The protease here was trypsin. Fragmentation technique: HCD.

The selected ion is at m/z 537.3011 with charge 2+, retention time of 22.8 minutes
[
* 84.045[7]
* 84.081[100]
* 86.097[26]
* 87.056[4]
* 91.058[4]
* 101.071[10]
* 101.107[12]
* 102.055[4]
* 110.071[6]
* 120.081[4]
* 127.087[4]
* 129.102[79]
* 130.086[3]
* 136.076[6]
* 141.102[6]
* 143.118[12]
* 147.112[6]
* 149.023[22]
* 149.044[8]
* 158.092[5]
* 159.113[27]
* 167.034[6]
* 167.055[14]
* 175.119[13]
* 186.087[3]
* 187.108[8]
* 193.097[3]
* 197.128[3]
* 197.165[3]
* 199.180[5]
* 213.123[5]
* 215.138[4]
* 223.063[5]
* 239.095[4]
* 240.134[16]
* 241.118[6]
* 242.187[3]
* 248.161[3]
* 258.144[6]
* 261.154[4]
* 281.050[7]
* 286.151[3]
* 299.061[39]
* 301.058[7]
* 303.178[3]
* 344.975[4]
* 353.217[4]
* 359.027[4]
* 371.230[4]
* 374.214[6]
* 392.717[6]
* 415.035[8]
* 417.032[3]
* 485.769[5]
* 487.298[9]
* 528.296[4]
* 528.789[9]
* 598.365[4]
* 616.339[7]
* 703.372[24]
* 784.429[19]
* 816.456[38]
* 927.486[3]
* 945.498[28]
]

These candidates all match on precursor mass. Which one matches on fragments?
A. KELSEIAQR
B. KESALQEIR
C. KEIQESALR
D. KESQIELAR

Chosen: A (KELSEIAQR).

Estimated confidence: 99%
Fragment ions: imm E-H2O at 84.045, imm K-NH3 at 84.081, imm L/I at 86.097, imm Q at 101.071, a1 at 101.107, imm E at 102.055, y1-NH3 at 158.092, y1 at 175.119, b2-H2O at 240.134, b2-NH3 at 241.118, b2 at 258.144, y2-NH3 at 286.151, y2 at 303.178, b3-H2O at 353.217, b3 at 371.230, y3 at 374.214, y4 at 487.298, precursor-H2O 2+ at 528.296, precursor-NH3 2+ at 528.789, y5 at 616.339, y6 at 703.372, y7 at 816.456, y8-H2O at 927.486, y8 at 945.498